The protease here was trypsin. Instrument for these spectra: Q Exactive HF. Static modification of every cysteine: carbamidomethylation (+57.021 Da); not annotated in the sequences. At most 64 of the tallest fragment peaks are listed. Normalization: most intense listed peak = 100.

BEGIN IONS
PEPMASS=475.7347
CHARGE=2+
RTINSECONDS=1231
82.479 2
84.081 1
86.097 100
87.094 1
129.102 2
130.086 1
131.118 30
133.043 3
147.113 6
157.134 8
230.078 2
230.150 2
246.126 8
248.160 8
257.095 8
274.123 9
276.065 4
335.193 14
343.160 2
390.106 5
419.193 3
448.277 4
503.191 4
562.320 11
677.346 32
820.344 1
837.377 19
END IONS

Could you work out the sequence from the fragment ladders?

The precursor m/z of 475.7347 at charge 2+ translates to a neutral mass of 949.455 Da.

Stepping through the y ions from the C-terminus, beginning from water plus a proton (19.018):
y1 147.113: +128.095 = K
y2 248.160: +101.047 = T
y3 335.193: +87.033 = S
y4 448.277: +113.084 = L/I
y5 562.320: +114.043 = N
y6 677.346: +115.026 = D
y7 837.377: +160.031 = C(+57.02)
Going from the last y ion to the whole peptide (MH+): 113.09 = L/I

b series, reading in from the N-terminus, initial value a proton (1.007):
b2 274.123: +273.116 = a gap, perhaps C(+57.02) + L/I, or S + W
b4 503.191: +229.068 = a gap, perhaps D + N

The matched sequence, LCDNLSTK, has a theoretical mass of 949.454 Da. These steps cannot tell L from I.

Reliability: 0.99
Annotated peaks: 84.081 is immonium K-17, 86.097 is immonium L/I, 129.102 is y1-18, 130.086 is y1-17, 133.043 is immonium C(cam), 147.113 is y1, 230.078 is DN internal, 230.150 is y2-18, 246.126 is a2, 248.160 is y2, 274.123 is b2, 276.065 is CD internal, 335.193 is y3, 343.160 is DNL internal, 390.106 is CDN internal, 419.193 is y7^2, 448.277 is y4, 503.191 is b4, 562.320 is y5, 677.346 is y6, 820.344 is y7-17, 837.377 is y7